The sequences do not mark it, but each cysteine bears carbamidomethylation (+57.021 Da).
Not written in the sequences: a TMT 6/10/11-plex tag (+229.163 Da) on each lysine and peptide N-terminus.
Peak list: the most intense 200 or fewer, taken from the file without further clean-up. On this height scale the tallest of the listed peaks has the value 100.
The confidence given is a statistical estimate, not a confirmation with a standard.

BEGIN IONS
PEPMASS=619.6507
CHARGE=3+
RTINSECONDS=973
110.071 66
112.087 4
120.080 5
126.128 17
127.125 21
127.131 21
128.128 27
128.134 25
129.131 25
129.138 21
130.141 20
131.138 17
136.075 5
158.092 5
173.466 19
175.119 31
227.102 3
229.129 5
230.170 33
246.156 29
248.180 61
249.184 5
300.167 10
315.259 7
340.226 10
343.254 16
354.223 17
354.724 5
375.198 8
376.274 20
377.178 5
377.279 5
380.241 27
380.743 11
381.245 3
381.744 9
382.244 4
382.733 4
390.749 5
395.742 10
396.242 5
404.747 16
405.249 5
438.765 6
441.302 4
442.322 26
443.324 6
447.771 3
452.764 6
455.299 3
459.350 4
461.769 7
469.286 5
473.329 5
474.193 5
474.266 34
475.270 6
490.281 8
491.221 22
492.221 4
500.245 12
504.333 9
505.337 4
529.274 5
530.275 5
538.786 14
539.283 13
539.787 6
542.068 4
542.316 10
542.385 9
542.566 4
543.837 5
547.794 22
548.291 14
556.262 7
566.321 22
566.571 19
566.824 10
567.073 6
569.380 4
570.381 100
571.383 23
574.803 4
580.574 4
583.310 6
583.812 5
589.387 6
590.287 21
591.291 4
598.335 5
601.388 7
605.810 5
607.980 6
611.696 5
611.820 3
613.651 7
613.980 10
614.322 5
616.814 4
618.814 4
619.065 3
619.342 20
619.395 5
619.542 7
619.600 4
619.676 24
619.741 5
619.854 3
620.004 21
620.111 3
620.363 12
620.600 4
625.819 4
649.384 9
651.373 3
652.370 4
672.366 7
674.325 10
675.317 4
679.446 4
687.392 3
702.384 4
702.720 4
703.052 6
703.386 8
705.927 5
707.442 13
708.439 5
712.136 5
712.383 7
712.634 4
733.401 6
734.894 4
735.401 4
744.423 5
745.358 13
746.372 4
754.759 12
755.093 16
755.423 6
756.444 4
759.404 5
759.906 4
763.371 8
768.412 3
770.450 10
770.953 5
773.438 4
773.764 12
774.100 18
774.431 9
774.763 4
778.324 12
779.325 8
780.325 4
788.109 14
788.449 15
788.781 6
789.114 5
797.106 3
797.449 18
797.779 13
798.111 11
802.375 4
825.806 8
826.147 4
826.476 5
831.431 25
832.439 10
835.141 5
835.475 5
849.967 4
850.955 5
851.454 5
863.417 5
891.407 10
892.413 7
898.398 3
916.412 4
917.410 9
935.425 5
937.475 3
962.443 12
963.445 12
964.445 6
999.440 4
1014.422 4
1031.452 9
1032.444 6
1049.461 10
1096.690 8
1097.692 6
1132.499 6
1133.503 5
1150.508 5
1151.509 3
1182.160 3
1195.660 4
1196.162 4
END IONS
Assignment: IVQHTNGDAW(diox)VEAR (0.90)
Modified residues: dioxidation on W10
Share of listed intensity explained: 45%
Cleavages seen: 13 of 13
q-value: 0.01
Taxon: Chaetomium thermophilum
Observed mass: 1855.930 Da
Stretches of unproven order: none
Annotation: 110.071: H immonium | 112.087: R-NH3 immonium | 126.128: reporter | 127.125: reporter | 127.131: reporter | 128.128: reporter | 128.134: reporter | 129.131: reporter | 129.138: reporter | 130.141: reporter | 131.138: reporter | 158.092: y1-NH3 | 175.119: y1 | 229.129: y2-NH3 | 230.170: tag ion | 246.156: y2 | 315.259: a1 | 343.254: b1 | 354.223: b4++ | 354.724: b4++ iso1 | 375.198: y3 | 395.742: b5-H2O++ | 396.242: b5-H2O++ iso1 | 404.747: b5++ | 405.249: b5++ iso1 | 442.322: b2 | 443.324: b2 iso1 | 452.764: b6-H2O++ | 461.769: b6++ | 474.266: y4 | 475.270: y4 iso1 | 490.281: b7++ | 538.786: b8-H2O++ | 539.283: b8-H2O++ iso1 | 539.787: b8-H2O++ iso2 | 542.385: a3 | 547.794: b8++ | 548.291: b8++ iso1 | 570.381: b3 | 571.383: b3 iso1 | 574.803: b9-NH3++ | 583.310: b9++ | 583.812: b9++ iso1 | 613.651: precursor-H2O+++ | 613.980: precursor-NH3+++ | 674.325: y5-H2O | 679.446: a4 | 707.442: b4 | 708.439: b4 iso1 | 745.358: y6-H2O | 763.371: y6 | 917.410: y8-H2O | 935.425: y8 | 1031.452: y9-H2O | 1049.461: y9 | 1132.499: y10-H2O | 1133.503: y10-H2O iso1 | 1150.508: y10 | 1151.509: y10 iso1

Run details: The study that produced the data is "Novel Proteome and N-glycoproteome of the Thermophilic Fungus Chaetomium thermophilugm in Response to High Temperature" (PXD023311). The sample comes from Thermochaetoides thermophila. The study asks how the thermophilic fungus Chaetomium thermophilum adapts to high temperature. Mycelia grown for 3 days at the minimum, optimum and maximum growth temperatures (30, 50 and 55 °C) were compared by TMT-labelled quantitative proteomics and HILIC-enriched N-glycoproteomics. Proteolysis: trypsin. Spectra from Q Exactive Plus, fragmentation method HCD.